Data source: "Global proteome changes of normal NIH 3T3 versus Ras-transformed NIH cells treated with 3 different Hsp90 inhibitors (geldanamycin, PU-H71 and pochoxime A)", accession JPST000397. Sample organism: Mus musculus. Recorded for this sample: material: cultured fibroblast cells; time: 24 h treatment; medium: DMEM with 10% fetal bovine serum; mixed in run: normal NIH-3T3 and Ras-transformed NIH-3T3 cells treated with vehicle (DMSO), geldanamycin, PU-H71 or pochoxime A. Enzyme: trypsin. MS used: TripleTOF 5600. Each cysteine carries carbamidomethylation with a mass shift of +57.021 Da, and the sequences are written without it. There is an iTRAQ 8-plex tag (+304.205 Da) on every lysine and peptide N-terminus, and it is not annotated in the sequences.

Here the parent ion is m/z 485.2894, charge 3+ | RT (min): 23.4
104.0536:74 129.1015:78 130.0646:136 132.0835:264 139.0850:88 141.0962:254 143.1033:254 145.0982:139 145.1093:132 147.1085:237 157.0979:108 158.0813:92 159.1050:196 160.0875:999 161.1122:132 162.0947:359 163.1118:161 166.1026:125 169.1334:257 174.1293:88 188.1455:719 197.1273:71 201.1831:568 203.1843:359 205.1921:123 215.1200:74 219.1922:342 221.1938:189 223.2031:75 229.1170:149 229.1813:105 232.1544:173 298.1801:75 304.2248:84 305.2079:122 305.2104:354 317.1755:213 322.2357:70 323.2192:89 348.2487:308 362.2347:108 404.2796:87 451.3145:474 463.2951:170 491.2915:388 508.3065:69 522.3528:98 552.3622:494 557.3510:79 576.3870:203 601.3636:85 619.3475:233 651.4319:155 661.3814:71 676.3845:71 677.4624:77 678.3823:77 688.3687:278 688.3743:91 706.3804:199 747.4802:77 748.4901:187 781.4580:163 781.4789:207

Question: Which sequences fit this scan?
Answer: WQSPVTK 99%

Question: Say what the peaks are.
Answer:
- 305.2104: tag ion
- 451.3145: y1
- 463.2951: a1
- 491.2915: b1
- 552.3622: y2
- 619.3475: b2
- 651.4319: y3
- 678.3823: a3
- 688.3743: b3-H2O
- 706.3804: b3
- 748.4901: y4

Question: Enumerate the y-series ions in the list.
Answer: y1, y2, y3 and y4.

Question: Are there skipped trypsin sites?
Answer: None present.